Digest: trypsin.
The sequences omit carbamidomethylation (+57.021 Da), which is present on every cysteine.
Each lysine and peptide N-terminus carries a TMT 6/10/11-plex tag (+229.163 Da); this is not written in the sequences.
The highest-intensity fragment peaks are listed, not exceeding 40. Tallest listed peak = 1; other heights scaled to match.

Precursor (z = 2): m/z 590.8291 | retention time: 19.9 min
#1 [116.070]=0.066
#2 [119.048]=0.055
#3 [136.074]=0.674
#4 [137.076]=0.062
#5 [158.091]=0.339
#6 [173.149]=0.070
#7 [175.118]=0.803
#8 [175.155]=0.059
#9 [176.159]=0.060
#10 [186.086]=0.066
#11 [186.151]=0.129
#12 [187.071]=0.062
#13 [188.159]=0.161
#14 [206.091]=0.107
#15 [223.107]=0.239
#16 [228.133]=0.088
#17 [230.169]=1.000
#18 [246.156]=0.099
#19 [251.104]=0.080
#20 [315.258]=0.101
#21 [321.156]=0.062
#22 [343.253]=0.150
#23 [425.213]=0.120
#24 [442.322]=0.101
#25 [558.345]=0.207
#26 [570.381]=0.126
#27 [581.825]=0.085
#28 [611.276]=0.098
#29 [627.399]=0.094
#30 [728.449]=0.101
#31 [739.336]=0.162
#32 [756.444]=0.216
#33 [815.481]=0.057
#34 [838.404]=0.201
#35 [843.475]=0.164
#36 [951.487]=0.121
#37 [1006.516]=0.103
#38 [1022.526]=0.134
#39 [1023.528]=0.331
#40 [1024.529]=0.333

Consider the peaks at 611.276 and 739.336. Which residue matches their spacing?
Gap 128.060: glutamine (Q), residue mass 128.059.

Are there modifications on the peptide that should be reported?
No reportable modification.

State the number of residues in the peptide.
8 residues in total.

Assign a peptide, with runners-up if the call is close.
LVQGESYR
Assignment confidence: near certain

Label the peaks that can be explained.
| m/z | ion |
|---|---|
| 136.074 | imm(Y) |
| 137.076 | imm(Y) M+1 |
| 158.091 | y1-NH3 |
| 175.118 | y1 |
| 186.086 | internal QG |
| 187.071 | internal GE |
| 223.107 | internal SY-CO |
| 228.133 | internal VQ |
| 230.169 | whole tag |
| 251.104 | internal SY |
| 315.258 | a1 |
| 321.156 | y2-NH3 |
| 343.253 | b1 |
| 425.213 | y3 |
| 442.322 | b2 |
| 570.381 | b3 |
| 581.825 | precursor-H2O 2+ |
| 611.276 | y5 |
| 627.399 | b4 |
| 728.449 | a5 |
| 739.336 | y6 |
| 756.444 | b5 |
| 815.481 | a6 |
| 838.404 | y7 |
| 843.475 | b6 |

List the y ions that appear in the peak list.
y1, y3, y5, y6 and y7.